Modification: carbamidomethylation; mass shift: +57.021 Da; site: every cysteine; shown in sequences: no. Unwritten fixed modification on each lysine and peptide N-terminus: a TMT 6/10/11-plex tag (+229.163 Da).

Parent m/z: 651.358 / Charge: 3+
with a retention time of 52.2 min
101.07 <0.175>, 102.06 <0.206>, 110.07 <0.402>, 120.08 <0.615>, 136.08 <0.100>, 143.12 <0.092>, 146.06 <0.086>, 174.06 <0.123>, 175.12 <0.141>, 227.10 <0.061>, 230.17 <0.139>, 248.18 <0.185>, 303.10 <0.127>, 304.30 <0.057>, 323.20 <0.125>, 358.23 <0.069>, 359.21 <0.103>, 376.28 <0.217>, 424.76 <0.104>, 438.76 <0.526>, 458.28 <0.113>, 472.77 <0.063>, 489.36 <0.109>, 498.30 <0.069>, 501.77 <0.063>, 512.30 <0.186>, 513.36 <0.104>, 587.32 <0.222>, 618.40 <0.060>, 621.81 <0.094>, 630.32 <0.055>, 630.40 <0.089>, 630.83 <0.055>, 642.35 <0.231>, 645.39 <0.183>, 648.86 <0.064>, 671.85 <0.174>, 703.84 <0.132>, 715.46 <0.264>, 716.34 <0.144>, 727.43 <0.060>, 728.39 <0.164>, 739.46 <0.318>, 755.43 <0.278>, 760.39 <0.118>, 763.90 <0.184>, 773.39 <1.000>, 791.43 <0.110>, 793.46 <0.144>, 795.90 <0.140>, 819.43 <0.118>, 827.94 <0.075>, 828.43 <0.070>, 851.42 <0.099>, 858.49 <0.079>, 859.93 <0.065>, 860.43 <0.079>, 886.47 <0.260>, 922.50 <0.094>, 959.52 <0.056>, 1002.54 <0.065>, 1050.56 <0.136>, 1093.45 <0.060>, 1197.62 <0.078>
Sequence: EPWLFGAEYTQLIR
Confidence: very strong
Modifications: only the fixed ones | Bond coverage: 9 of 13 | Precursor neutral mass: 1951.052 Da | Order not fixed by the main ion series: P2-W3, T10-I13
Peak annotations: 120.08 immonium F, 755.43 b4, 642.35 b3, 102.06 immonium E, 101.07 immonium Q, 793.46 y6, 175.12 y1, 230.17 cleaved tag, 1050.56 y9, 359.21 b1, 136.08 immonium Y, 922.50 y7, 630.40 y5, 1197.62 y10, 727.43 a4, 959.52 b6

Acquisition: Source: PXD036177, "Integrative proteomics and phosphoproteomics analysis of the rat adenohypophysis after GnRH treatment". The material is from Rattus norvegicus. Recorded for this sample: material: adenohypophysis; multiplexed conditions: negative control and GnRH (gonadorelin) treated. Protease for the digest: trypsin. Instrument and fragmentation method: Q Exactive HF, HCD.